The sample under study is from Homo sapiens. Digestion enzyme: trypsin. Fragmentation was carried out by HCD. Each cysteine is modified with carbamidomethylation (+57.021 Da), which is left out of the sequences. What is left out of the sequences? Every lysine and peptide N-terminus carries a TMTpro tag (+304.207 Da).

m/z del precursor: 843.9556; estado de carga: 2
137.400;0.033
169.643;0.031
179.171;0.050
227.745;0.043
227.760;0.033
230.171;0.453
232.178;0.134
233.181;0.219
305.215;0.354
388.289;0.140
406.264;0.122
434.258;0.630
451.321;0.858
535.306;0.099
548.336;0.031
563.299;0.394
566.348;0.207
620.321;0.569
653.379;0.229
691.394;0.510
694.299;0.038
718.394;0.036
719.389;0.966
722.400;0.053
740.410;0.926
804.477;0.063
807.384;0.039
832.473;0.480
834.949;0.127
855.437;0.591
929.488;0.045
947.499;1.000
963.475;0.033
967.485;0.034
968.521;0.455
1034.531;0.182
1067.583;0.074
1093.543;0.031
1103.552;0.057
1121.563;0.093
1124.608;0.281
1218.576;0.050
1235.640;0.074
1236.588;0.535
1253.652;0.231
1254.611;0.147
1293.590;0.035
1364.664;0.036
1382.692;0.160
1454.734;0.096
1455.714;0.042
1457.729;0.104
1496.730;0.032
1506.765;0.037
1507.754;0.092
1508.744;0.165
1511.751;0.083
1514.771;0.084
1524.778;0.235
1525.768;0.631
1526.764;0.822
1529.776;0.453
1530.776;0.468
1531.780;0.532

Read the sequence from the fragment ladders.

Precursor neutral mass is 1685.897 Da (m/z 843.9556, charge state 2+).

In the y series, reading runs from the C-terminus and begins at water plus a proton (19.018):
y1 451.321: +432.303 = K(+304.21)
y2 566.348: +115.027 = D
y3 653.379: +87.031 = S
y4 740.410: +87.031 = S
y5 855.437: +115.027 = D
y6 968.521: +113.084 = L/I
y7 1067.583: +99.062 = V
y8 1124.608: +57.025 = G
y9 1253.652: +129.044 = E
From the final y ion to the full peptide (MH+): 433.25 = E with the terminal +304.21

Beginning at a proton (1.007), read the b ions from the N-terminus:
b1 434.258: +433.251 = E with the terminal +304.21
b2 563.299: +129.041 = E
b3 620.321: +57.022 = G
b4 719.389: +99.068 = V
b5 832.473: +113.084 = L/I
b6 947.499: +115.026 = D
b7 1034.531: +87.032 = S
b8 1121.563: +87.032 = S
b9 1236.588: +115.025 = D
Delta mass, final b ion to full peptide (MH+ minus water): 432.31 = K(+304.21)

The matching sequence is EEGVIDSSDK, which has a calculated mass of 1685.897 Da. The steps do not tell L from I, so the letters chosen there are not shown by the ladders.

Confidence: 0.99
Peaks accounted for:
| m/z | ion |
|---|---|
| 305.215 | whole tag |
| 406.264 | a1 |
| 434.258 | b1 |
| 451.321 | y1 |
| 535.306 | a2 |
| 548.336 | y2-H2O |
| 563.299 | b2 |
| 566.348 | y2 |
| 620.321 | b3 |
| 653.379 | y3 |
| 691.394 | a4 |
| 719.389 | b4 |
| 722.400 | y4-H2O |
| 740.410 | y4 |
| 804.477 | a5 |
| 832.473 | b5 |
| 834.949 | prec-H2O^2 |
| 855.437 | y5 |
| 929.488 | b6-H2O |
| 947.499 | b6 |
| 968.521 | y6 |
| 1034.531 | b7 |
| 1067.583 | y7 |
| 1103.552 | b8-H2O |
| 1121.563 | b8 |
| 1124.608 | y8 |
| 1218.576 | b9-H2O |
| 1235.640 | y9-H2O |
| 1236.588 | b9 |
| 1253.652 | y9 |